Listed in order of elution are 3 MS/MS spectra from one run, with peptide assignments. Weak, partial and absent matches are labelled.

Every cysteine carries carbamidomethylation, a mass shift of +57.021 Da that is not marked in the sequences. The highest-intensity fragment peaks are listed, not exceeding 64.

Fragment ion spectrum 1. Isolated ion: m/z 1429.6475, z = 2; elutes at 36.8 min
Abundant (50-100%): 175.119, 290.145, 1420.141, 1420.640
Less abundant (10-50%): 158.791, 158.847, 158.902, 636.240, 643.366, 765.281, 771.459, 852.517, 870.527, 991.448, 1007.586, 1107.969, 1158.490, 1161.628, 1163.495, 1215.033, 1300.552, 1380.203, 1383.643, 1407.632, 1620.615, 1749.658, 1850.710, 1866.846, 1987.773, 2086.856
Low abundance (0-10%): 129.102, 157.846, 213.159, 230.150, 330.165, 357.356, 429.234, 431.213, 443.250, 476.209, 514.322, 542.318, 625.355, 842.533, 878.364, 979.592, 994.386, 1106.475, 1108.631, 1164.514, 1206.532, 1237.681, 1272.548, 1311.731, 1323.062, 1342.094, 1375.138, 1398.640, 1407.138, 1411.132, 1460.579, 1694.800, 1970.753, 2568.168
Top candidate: LVTDLTKVHTECCHGDLLECADDR as its M+1 isotope [very high]
Mods: only the fixed ones
Ion assignments:
1420.640: parent-17^2+
290.145: y2
175.119: y1
1420.141: parent-18^2+
870.527: b8
991.448: y8
1987.773: y16
1215.033: y20^2+
636.240: y5
852.517: b8-18
1850.710: y15
1163.495: y10
1007.586: b9
1866.846: b16
1107.969: y18^2+
765.281: y6
1620.615: y13
1749.658: y14
1158.490: y19^2+
643.366: b6
771.459: b7
1300.552: y11
429.234: b4
1694.800: b14
878.364: y7
1323.062: y22^2+
542.318: b5
1237.681: b11
625.355: b6-18
1108.631: b10
1460.579: y12
979.592: a9
1106.475: y9
1272.548: y21^2+
514.322: a5
994.386: y16^2+
1970.753: y16-17
476.209: y4
1342.094: b23^2+
842.533: a8
230.150: int. TK
2568.168: b22
213.159: b2
431.213: int. TDLT
330.165: int. TDL

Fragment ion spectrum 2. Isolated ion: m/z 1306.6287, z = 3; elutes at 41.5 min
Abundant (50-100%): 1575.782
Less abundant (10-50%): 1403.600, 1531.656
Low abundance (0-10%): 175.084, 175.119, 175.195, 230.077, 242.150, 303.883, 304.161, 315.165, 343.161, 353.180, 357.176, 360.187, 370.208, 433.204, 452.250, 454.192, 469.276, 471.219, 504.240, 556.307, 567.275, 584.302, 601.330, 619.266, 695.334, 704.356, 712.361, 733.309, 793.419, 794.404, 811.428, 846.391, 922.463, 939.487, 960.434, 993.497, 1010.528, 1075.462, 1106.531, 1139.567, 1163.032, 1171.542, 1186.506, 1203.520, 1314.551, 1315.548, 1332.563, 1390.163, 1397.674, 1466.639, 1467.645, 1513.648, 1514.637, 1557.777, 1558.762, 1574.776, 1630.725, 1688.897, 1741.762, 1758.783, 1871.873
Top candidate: ELEEKM(ox)VSLLQEKN(deam)DLQLQVQAEQDNLNDAEER as its M+2 isotope [low]; ELEEKM(ox)VSLLQ(deam)EKNDLQLQVQAEQDNLNDAEER as its M+2 isotope [very low]; ELEEKM(ox)VSLLQEKNDLQ(deam)LQVQAEQDNLNDAEER as its M+2 isotope [very low]; ELEEKM(ox)VSLLQEKNDLQLQVQAEQDNLNDAEER as its M+3 isotope [very low]
The extra dalton could be deamidation or an isotope peak.
Ion assignments (top candidate):
1531.656: y13
1403.600: y12
471.219: int. QDNL
1630.725: y14
343.161: int. DNL
1332.563: y11
1203.520: y10
733.309: y6
960.434: y8
504.240: y4
1075.462: y9
1514.637: y13-17
1758.783: y15
1871.873: y16
619.266: y5
304.161: y2
433.204: y3
175.119: y1
1163.032: y20-18^2+
1513.648: y13-18
846.391: y7
1741.762: y15-17
370.208: int. QLQ
1315.548: y11-18 isotope
469.276: int. QLQV
1314.551: y11-18
357.176: int. DLQ

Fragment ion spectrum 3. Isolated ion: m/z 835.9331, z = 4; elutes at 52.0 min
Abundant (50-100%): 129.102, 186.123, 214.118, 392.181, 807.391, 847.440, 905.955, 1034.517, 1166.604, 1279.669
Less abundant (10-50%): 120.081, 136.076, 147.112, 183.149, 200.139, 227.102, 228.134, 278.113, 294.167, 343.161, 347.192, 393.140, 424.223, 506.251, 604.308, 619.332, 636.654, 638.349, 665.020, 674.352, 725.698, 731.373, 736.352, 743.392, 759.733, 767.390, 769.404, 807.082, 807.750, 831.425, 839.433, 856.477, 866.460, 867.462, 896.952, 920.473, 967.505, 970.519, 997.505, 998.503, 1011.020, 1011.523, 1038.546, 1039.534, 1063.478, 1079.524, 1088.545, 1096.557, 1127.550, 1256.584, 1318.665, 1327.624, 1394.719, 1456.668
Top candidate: HRPDLIDYSKLNKDDPIGNINLAM(ox)EIAEK as its M+2 isotope [very high]
Mods: oxidation on M24
Ion assignments:
1034.517: y9
807.391: y7
847.440: b7
129.102: y1-18
392.181: int. IDY
905.955: b15^2+
970.519: y9-64
1096.557: b19^2+
920.473: y8
1011.523: b17^2+ isotope
743.392: y7-64
347.192: y3
604.308: b15^3+
424.223: b7^2+
1318.665: y12
731.373: b19^3+
736.352: y6
294.167: b2
147.112: y1
136.076: imm. Y
1039.534: b18^2+
807.082: b21^3+
506.251: b4
674.352: b17^3+
200.139: int. LN-28
1011.020: b17^2+
856.477: y8-64
1079.524: b9-18
228.134: int. LN
619.332: b5
839.433: b14-18^2+
831.425: y22^3+
896.952: b15-18^2+
636.654: b16^3+

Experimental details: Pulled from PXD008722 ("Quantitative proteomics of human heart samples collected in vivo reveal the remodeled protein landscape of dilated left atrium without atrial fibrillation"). Species of origin: Homo sapiens. Conditions of this sample: material: right atrium biopsy; clinical group: mitral valve regurgitation; fraction: 9. Proteins were cut into peptides with trypsin. The peptide ions were fragmented by HCD; the mass spectrometer was Q Exactive.